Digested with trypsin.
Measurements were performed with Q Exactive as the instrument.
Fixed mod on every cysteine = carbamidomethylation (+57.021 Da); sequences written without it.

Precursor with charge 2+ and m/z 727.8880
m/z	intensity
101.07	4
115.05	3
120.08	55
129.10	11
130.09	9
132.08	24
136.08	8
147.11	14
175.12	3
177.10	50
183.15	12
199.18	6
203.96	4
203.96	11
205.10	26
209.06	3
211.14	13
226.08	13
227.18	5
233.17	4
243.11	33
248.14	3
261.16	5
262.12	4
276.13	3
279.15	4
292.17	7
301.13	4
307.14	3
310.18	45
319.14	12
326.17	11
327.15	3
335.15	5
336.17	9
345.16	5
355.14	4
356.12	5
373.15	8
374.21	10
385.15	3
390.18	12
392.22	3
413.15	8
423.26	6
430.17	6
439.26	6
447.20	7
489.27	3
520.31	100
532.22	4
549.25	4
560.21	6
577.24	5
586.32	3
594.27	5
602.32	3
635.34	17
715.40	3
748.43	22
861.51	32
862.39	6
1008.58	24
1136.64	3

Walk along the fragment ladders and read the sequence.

Precursor at m/z 727.8880 and 2+, hence neutral mass 1453.761 Da.

y ions, from the C-terminus, starting at water plus a proton (19.018):
y1 147.11: +128.09 = K
y2 310.18: +163.07 = Y
y3 423.26: +113.08 = L/I
y4 520.31: +97.05 = P
y5 635.34: +115.03 = D
y6 748.43: +113.09 = L/I
y7 861.51: +113.08 = L/I
y8 1008.58: +147.07 = F
y9 1136.64: +128.06 = Q
Remainder from the last y ion to MH+: 318.13 = a stretch that the mass alone does not identify

b series (read from the N-terminus; start 1.007, a proton):
b2 205.10: +204.09 = perhaps F + G (order unknown)
b3 319.14: +114.04 = N
b4 447.20: +128.06 = Q
b5 594.27: +147.07 = F

The steps fix <204.09>NQFLLDPLYK, where a mass stands for residues that they leave open. I and L are not distinguished.

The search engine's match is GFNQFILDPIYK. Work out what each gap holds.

Gap 204.09 -> GF (204.090)
Calculated mass 1453.761 Da; observed 1453.761 Da.

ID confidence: very high, 99%
Fragment matches:
  520.31 y4
  120.08 imm F
  177.10 a2
  310.18 y2
  243.11 internal NQ
  861.51 y7
  205.10 b2
  1008.58 y8
  748.43 y6
  635.34 y5
  147.11 y1
  211.14 internal PI
  183.15 internal PI-CO
  390.18 internal FNQ
  319.14 b3
  326.17 internal LDP
  129.10 y1-H2O
  374.21 internal PIY
  130.09 y1-NH3
  136.08 imm Y
  447.20 b4
  292.17 y2-H2O
  430.17 b4-NH3
  199.18 internal IL-CO
  423.26 y3
  439.26 internal ILDP
  261.16 internal FI
  227.18 internal IL
  577.24 b5-NH3
  594.27 b5
  101.07 imm Q
  233.17 internal FI-CO
  301.13 b3-H2O
  262.12 internal FN
  248.14 internal QF-CO
  276.13 internal QF
  489.27 internal FILD
  1136.64 y9